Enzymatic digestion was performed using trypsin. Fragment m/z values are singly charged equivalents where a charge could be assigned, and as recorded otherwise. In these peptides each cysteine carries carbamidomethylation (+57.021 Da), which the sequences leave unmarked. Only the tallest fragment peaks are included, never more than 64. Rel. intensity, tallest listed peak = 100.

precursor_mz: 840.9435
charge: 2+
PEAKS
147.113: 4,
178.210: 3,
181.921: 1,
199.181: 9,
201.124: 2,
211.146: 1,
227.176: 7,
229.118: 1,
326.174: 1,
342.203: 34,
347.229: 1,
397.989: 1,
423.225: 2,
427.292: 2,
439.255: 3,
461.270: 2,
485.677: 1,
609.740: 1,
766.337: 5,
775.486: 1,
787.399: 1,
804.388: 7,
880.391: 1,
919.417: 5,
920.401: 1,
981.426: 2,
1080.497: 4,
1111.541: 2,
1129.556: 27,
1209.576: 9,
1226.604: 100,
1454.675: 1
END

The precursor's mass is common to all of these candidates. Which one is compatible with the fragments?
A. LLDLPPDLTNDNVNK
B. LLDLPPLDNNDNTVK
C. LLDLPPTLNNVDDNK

Which one? B, LLDLPPLDNNDNTVK.

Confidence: 99%
Marked peaks: y1 = 147.113 | a2 = 199.181 | int TV = 201.124 | int LP = 211.146 | b2 = 227.176 | int LD = 229.118 | int DLP = 326.174 | b3 = 342.203 | y3 = 347.229 | int DLPP = 423.225 | int LDLP = 439.255 | y4 = 461.270 | y7 = 804.388 | y8 = 919.417 | y10-H2O = 1111.541 | y10 = 1129.556 | y11-NH3 = 1209.576 | y11 = 1226.604